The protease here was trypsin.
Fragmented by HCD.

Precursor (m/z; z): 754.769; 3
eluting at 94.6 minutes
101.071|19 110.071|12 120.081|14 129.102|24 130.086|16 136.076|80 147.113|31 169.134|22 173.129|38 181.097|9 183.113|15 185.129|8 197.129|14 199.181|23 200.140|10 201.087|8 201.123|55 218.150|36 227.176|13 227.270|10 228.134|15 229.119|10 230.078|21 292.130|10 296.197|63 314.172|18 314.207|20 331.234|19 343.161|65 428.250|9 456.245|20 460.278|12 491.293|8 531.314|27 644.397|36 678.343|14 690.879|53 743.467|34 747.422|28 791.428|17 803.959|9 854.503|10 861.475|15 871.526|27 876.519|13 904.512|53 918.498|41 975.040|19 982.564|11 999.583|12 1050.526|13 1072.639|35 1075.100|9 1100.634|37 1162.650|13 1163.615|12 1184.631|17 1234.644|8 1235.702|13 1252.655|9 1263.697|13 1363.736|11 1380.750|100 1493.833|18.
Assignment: unknown
Measured neutral mass: 2261.285 Da